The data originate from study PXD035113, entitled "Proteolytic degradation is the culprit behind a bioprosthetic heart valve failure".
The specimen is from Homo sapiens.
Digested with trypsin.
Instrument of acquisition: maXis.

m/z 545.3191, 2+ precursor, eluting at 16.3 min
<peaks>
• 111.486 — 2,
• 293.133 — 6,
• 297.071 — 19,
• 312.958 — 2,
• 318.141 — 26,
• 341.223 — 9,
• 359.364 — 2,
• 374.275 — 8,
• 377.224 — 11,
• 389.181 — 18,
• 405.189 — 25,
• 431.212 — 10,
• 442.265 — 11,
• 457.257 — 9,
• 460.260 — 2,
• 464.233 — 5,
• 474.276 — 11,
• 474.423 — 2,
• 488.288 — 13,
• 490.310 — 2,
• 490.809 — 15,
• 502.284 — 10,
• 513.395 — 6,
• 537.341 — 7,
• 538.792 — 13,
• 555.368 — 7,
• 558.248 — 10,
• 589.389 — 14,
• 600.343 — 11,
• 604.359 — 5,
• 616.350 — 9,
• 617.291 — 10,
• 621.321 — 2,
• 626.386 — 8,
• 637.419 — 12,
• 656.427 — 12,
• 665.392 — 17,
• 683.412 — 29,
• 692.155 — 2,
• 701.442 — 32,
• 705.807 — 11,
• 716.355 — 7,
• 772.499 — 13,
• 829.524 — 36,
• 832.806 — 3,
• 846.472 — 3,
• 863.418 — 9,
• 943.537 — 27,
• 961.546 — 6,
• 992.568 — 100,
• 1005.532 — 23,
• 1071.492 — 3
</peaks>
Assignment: PYGALVDKVK [firm]
Elemental formula: C51H84N12O14; Precursor mass error: +0.6 ppm; Backbone bonds with an ion: 6 of 9
What each peak is: {"318.141": "b3", "374.275": "y3", "389.181": "b4", "442.265": "internal VDKV", "488.288": "y9-NH3++", "701.442": "y6", "716.355": "b7", "772.499": "y7", "829.524": "y8", "943.537": "b9", "992.568": "y9"}